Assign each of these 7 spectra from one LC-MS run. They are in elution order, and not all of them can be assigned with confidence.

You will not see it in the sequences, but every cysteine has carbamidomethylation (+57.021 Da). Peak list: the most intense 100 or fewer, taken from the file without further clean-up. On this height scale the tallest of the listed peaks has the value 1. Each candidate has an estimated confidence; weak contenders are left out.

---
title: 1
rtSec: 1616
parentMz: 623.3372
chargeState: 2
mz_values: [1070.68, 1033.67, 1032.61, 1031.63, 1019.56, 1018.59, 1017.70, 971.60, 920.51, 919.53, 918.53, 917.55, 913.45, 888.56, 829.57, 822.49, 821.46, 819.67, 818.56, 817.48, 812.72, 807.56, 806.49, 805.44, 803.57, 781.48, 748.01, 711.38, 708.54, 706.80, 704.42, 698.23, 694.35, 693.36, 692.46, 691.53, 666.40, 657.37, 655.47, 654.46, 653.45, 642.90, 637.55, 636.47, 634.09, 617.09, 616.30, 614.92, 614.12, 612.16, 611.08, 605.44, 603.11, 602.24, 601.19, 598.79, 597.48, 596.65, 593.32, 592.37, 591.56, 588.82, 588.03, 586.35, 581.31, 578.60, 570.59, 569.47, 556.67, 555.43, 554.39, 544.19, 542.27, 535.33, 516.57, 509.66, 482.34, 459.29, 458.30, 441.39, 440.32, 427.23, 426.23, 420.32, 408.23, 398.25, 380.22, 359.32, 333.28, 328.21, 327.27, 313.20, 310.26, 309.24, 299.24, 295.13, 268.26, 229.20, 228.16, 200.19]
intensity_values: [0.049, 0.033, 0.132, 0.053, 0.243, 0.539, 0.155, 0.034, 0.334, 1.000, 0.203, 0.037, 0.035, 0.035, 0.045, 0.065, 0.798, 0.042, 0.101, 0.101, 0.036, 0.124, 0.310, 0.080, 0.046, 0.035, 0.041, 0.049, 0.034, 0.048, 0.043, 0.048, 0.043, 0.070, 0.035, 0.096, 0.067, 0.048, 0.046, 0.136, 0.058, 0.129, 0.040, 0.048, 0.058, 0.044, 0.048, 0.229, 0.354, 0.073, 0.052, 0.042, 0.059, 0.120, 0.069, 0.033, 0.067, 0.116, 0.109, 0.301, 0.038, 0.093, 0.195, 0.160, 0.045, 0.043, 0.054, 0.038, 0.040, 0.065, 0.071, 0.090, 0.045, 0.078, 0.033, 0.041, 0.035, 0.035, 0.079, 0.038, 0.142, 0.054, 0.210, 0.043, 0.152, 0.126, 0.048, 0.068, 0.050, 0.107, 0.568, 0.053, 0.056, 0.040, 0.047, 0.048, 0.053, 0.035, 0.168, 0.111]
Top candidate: unknown
Neutral mass: 1244.660 Da

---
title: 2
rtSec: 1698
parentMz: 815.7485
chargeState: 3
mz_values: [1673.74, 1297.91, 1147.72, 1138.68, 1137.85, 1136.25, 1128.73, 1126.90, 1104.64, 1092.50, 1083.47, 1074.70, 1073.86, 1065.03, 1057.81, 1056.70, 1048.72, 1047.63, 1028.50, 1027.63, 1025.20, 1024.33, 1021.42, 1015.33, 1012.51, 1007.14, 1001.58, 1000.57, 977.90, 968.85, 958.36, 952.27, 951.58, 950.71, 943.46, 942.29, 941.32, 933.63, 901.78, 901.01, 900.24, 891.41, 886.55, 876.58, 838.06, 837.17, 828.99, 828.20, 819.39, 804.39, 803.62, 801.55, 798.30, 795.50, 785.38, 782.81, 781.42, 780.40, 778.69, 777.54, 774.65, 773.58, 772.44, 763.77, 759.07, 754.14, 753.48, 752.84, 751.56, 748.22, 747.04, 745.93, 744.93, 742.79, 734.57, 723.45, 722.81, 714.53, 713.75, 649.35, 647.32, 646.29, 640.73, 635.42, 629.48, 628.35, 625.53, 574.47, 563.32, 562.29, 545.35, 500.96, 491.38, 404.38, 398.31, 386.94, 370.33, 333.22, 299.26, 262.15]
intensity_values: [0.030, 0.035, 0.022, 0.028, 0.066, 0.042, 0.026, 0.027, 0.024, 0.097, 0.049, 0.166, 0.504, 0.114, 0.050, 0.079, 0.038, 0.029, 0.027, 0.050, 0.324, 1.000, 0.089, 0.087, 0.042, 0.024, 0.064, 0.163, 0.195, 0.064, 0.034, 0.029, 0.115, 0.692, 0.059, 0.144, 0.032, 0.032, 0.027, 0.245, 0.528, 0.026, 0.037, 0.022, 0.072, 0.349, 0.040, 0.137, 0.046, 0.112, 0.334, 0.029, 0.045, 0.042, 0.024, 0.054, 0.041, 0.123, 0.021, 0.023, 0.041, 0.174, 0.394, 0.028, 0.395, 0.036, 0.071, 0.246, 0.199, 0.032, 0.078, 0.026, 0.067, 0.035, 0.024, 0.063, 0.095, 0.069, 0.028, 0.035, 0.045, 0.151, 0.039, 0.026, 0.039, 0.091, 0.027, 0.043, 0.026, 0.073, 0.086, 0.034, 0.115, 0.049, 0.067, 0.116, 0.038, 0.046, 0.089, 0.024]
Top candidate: VAQVFTPGTHASTFGGNPLASAASR as its M+1 isotope
ID confidence: probable
Bond coverage: 15 of 24
Neutral mass: 2444.224 Da (M+1 peak)
Assignments:
y2 262.15
b3 299.26
y3 333.22
y8++ 386.94
b4 398.31
y4 404.38
y5 491.38
b5 545.35
y6 562.29
y6 iso1 563.32
y12++ 574.47
b6 646.29
b6 iso1 647.32
b13++ 649.35
b14++ 722.81
b15++ 751.56
y23-H2O+++ 752.84
y23+++ 759.07
y8 772.44
y8 iso1 773.58
b17-H2O++ 828.20
b17++ 837.17
y9 886.55
y19++ 900.24
b19++ 942.29
y20++ 950.71
b20++ 977.90
y11 1000.57
y11 iso1 1001.58
y21-H2O++ or y21-NH3++ 1015.33
b10-NH3 or b21++ 1021.42
y21++ 1024.33
b22++ 1056.70
y22-NH3++ or y22-H2O++ 1065.03
y22++ 1073.86
b11-NH3 or b23++ 1092.50
y23++ 1137.85
y12 1147.72

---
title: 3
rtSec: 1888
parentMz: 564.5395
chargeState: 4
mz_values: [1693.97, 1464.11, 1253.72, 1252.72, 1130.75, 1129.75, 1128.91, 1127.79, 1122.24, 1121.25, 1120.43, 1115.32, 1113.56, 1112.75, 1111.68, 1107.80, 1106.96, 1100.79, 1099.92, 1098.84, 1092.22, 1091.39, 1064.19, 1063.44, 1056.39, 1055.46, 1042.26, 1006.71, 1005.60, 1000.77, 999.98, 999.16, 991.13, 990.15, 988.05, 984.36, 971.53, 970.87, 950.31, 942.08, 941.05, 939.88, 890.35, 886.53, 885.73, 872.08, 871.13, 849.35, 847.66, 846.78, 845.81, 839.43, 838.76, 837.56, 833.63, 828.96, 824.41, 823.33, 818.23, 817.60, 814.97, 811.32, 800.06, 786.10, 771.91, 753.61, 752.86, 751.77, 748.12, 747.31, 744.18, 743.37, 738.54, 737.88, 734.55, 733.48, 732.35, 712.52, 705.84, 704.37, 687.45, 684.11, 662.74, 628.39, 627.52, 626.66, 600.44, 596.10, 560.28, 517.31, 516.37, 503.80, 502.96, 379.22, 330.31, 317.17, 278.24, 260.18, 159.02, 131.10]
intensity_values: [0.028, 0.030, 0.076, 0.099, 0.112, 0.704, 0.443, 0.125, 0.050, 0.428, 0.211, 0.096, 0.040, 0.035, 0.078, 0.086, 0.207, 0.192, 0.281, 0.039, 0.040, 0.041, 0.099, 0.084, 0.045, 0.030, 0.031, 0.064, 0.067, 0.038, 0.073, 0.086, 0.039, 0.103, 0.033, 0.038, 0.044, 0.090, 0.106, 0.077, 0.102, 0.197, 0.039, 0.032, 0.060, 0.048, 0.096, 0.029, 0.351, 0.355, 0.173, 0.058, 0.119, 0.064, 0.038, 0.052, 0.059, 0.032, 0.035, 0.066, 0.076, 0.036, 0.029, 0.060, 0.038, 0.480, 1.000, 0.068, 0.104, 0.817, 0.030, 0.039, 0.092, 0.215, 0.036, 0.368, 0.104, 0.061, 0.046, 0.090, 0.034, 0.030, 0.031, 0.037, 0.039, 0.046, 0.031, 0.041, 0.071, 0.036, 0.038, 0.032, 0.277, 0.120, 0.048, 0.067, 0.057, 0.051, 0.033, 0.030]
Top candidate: no peptide assigned
Neutral mass: 2254.129 Da

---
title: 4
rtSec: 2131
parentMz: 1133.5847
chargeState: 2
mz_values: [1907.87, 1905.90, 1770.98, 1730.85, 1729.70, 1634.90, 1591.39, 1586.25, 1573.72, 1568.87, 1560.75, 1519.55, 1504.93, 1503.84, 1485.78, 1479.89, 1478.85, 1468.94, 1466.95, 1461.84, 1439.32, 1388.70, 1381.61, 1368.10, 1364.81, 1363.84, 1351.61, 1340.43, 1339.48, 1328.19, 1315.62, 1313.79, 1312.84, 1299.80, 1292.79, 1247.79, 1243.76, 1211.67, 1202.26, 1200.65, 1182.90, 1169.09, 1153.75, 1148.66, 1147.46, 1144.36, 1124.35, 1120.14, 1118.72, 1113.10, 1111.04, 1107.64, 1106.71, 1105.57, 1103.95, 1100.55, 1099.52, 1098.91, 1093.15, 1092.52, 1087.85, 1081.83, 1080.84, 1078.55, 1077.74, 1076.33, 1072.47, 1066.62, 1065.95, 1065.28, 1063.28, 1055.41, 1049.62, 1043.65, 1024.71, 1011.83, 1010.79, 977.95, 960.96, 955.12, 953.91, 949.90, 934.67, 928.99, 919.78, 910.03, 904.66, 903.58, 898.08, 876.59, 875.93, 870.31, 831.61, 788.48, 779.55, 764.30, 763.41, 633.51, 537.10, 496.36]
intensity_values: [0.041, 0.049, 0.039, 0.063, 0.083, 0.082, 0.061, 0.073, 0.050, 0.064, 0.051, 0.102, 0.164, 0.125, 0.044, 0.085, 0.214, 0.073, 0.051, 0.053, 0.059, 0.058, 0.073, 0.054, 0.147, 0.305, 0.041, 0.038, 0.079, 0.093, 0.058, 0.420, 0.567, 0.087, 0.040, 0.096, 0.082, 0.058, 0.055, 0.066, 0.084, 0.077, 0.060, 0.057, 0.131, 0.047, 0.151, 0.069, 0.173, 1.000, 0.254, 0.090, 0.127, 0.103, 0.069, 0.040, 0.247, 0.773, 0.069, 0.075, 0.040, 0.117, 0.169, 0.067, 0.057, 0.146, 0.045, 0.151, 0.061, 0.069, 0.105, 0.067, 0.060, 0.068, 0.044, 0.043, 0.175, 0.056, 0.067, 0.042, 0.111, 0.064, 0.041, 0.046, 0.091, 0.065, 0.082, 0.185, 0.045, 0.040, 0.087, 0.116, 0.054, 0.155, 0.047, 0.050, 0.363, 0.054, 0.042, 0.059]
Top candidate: FVVGASAGVDPSIM[Oxidation]GVGPIFSSR
ID confidence: secure
Bond coverage: 8 of 22
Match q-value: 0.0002
Protein match: Acetyl-CoA acetyltransferase (B2M23_01195, A0AAC9QRC8)
Neutral mass: 2265.155 Da
Assignments:
y4 496.36
y7 763.41
y7 iso1 764.30
b9 788.48
b10 903.58
b10 iso1 904.66
y9 919.78
y21++ 1010.79
y10-NH3 1049.62
y10 1066.62
b13 1200.65
y13 1363.84
y13 iso1 1364.81
y14-NH3 1461.84
y14 1478.85
y14 iso1 1479.89
b16-H2O 1485.78
b16 1503.84
y16 1634.90
b19 1770.98

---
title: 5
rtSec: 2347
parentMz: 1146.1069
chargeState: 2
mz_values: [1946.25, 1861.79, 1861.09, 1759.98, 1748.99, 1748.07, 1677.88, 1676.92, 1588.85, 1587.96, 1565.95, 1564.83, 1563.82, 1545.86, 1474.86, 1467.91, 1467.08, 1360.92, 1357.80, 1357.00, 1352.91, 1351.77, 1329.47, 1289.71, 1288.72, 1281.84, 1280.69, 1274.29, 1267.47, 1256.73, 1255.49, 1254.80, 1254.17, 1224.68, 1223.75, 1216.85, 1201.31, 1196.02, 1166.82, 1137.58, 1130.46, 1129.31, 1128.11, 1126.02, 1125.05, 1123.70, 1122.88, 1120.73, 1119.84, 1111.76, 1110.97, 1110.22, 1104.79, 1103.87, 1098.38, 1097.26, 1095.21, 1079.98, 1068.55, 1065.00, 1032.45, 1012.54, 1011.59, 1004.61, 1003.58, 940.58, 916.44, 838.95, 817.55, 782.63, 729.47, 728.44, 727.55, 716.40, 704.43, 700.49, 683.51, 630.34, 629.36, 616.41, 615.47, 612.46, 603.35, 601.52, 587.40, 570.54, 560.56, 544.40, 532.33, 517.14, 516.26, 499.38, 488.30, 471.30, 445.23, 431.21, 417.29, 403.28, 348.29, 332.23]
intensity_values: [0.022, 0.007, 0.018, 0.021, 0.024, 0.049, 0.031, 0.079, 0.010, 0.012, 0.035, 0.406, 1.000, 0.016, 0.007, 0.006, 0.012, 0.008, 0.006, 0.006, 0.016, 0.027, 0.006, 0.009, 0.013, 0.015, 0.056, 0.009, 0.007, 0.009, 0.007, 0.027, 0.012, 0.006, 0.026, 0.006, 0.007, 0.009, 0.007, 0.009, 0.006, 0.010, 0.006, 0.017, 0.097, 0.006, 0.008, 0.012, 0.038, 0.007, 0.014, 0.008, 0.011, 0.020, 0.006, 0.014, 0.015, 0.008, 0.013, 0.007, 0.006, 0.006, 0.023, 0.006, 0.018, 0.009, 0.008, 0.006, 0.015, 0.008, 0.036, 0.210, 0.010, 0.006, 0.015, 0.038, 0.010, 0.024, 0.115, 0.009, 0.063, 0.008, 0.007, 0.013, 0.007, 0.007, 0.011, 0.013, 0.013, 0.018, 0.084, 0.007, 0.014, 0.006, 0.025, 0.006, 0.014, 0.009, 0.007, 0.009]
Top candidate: VPAYLAIPDAGGYSVLTAWAAGK
ID confidence: secure
Bond coverage: 8 of 22
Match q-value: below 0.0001
Neutral mass: 2290.199 Da
Assignments:
a5 516.26
b6 615.47
b6 iso1 616.41
a7 700.49
b7 728.44
b7 iso1 729.47
b10 1011.59
b10 iso1 1012.54
y12 1223.75
y12 iso1 1224.68
y13 1280.69
y13 iso1 1281.84
y14 1351.77
y14 iso1 1352.91
y16 1563.82
y16 iso1 1564.83
y17 1676.92
y17 iso1 1677.88
y18 1748.07
y18 iso1 1748.99
b18 1759.98
b19 1946.25

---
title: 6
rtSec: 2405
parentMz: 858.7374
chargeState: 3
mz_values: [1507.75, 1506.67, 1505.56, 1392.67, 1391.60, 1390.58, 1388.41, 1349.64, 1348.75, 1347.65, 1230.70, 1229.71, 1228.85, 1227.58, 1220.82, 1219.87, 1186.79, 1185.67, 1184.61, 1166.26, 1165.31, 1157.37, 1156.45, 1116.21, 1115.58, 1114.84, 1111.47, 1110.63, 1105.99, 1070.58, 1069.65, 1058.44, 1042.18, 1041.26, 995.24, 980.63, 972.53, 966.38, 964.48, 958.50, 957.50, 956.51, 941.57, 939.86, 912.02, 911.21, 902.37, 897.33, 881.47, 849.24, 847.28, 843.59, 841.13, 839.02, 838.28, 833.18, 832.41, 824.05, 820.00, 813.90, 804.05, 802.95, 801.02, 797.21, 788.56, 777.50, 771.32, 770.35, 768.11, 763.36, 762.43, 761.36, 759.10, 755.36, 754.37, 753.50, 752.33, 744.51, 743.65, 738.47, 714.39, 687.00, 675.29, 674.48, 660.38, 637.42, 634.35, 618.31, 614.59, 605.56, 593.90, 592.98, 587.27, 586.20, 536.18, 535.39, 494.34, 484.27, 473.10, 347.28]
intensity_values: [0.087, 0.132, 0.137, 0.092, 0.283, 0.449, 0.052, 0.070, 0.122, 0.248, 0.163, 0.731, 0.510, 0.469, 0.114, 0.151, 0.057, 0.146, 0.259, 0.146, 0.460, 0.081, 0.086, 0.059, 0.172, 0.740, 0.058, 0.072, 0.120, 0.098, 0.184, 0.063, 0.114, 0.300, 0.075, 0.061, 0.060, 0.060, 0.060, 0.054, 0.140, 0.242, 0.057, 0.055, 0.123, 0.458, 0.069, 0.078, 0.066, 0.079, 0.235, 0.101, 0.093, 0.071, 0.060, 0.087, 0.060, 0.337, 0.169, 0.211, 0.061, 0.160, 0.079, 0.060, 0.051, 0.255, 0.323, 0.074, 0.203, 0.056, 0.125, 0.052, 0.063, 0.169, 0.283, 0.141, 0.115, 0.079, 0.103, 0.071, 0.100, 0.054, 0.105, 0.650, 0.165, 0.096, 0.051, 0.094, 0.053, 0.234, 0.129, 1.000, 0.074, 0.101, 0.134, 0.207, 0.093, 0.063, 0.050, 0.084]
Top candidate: LDDELKELLDYPCDTPYFTQV
ID confidence: secure
Bond coverage: 14 of 20
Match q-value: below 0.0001
Neutral mass: 2573.190 Da
Assignments:
y3 347.28
b4 473.10
y4 494.34
b9++ 535.39
b5 586.20
b10++ 592.98
b11++ 674.48
b6 714.39
y6 754.37
y6 iso1 755.36
b13++ 802.95
b15++ 911.21
b8 956.51
b8 iso1 957.50
y16++ 995.24
b17++ 1041.26
b9 1069.65
b9 iso1 1070.58
b18++ 1114.84
y18++ 1116.21
b19++ 1165.31
b10 1184.61
b10 iso1 1185.67
y10 1227.58
b20++ 1228.85
b11 1347.65
b11 iso1 1348.75
y11 1390.58
y11 iso1 1391.60
y12 1505.56
y12 iso1 1506.67

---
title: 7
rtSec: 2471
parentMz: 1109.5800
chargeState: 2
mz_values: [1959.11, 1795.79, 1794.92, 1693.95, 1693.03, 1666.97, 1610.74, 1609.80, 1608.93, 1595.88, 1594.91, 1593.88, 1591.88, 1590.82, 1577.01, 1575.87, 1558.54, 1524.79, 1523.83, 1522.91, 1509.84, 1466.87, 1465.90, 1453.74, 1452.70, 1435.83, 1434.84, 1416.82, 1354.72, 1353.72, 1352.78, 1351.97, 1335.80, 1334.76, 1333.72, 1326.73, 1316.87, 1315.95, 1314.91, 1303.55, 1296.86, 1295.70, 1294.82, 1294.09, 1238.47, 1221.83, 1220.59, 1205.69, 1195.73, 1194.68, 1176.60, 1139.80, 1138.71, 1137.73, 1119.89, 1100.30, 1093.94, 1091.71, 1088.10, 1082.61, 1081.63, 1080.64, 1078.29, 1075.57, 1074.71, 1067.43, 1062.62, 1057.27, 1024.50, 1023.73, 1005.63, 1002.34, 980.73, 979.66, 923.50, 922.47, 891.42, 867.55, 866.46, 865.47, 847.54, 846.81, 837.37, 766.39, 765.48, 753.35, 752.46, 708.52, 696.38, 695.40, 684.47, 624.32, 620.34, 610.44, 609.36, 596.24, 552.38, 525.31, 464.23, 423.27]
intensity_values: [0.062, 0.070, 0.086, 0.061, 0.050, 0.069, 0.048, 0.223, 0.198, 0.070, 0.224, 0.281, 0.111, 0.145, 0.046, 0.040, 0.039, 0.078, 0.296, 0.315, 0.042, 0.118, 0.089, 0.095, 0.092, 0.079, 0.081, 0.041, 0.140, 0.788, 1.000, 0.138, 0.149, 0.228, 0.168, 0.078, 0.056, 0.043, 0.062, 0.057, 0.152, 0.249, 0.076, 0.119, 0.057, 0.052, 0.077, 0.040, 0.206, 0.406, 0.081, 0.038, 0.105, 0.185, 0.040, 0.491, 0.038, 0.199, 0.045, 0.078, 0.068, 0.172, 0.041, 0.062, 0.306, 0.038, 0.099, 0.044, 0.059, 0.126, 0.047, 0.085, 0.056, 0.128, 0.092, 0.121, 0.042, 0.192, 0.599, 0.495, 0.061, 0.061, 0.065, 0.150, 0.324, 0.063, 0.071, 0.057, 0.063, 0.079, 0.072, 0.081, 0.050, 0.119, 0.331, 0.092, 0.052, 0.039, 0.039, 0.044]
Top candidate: none found
Neutral mass: 2217.145 Da

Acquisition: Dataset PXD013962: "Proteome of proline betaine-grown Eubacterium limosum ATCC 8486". Species of origin: Eubacterium limosum. Experimental condition: strain: ATCC 8486; material: cells; medium: defined medium with 50 mM proline betaine; treatment: growth substrate proline betaine. The enzyme used for digestion was trypsin. The instrument in this experiment was Orbitrap Fusion. Fragments were measured at unit resolution, so match them within 0.5 m/z.